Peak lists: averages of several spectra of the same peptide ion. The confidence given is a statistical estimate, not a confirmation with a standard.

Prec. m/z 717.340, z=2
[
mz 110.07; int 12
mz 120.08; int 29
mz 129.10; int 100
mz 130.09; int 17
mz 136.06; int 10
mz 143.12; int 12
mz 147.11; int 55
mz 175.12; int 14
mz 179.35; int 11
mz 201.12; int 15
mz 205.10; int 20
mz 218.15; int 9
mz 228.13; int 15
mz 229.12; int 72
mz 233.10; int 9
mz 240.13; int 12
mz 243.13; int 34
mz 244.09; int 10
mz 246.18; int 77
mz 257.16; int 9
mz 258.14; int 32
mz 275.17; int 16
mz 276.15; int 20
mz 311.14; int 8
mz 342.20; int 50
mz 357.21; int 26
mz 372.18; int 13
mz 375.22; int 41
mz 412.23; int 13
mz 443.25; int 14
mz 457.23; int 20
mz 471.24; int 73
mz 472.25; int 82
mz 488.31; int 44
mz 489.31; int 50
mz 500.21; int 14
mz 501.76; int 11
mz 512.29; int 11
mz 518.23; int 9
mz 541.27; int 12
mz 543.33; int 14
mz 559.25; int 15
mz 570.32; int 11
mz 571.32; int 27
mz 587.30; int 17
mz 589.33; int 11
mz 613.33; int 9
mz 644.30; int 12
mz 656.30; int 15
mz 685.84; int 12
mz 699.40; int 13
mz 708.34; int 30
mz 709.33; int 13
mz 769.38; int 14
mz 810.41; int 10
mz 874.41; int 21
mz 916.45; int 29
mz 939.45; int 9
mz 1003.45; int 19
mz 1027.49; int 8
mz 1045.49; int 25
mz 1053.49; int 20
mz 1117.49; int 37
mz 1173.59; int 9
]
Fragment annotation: Imm-H 110.07, Imm-F 120.08, y1-H2O 129.10, y1-NH3 130.09, y1 147.11, a2 233.10, y2-H2O 257.16, y2-NH3 258.14, y2 275.17, y3 412.23, b4-H2O 500.21, b4 518.23, y4 541.27, y9++ 587.30, y5 656.30, p-H2O++ 708.34, y6 769.38, y7 916.45, y8-H2O 1027.49, y8 1045.49, y9 1173.59
Potential peptides:
* EMKEFLDEHQK - almost certain, 99%
Modified residues: none
Chemical formula: C62H96N16O21S
Monoisotopic mass: 1432.6657 Da
Explained intensity: 31%
Taxon: Escherichia coli
Residues the ladder does not order: E1-M2

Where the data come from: The sample was sourced from Escherichia coli. Fragmentation by HCD.